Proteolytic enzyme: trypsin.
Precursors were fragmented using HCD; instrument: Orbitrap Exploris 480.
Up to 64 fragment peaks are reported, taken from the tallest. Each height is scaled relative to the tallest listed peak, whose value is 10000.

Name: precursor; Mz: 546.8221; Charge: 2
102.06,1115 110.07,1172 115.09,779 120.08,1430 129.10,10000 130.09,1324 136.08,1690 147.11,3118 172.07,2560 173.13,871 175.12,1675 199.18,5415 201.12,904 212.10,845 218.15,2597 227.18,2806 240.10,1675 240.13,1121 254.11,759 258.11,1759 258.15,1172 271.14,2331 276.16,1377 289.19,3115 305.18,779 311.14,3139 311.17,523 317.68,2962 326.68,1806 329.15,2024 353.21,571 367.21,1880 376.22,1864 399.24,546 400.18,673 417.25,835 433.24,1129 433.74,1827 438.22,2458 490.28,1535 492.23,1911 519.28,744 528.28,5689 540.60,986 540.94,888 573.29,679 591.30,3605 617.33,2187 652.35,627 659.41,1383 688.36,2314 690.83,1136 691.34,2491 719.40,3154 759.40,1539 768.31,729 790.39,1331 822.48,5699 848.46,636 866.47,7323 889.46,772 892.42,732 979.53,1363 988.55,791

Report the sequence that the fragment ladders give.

Neutral mass 1091.630 Da (precursor m/z 546.8221, 2+).

From a start of water plus a proton (19.018), the y ions read from the C-terminal end:
y1 147.11: +128.09 = K
y ion 492.23: +345.12 = unidentified residues
y ion 591.30: +99.07 = V
y ion 719.40: +128.10 = K
y ion 866.47: +147.07 = F
The whole peptide (MH+) lies 226.17 above the last y ion, matching a gap consistent with L/I + L/I

Together the steps give <gap 226.17>FKV<gap 345.12>K, with each open stretch written as its mass.

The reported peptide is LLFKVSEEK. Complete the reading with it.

226.17: LL, 226.168 by calculation
345.12: SEE, 345.117 by calculation
Peptide mass: 1091.623 Da (calculated).

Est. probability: 99%
Peak labels: y1 147.11 | y4 492.23 | y5 591.30 | y6 719.40 | y7 866.47 | y7++ 433.74 | y8++ 490.28 | b2 227.18 | y1-H2O 129.10 | y1-NH3 130.09 | y2-H2O 258.15 | y5-H2O 573.29 | y7-H2O 848.46 | a2 199.18 | imm(E) 102.06 | imm(F) 120.08
Another precursor seems to contribute: NGVYLIQGTK/2 at m/z 546.81, with b2 172.07 | b3 271.14 | y3 305.18 | y4 433.24 | y7 822.48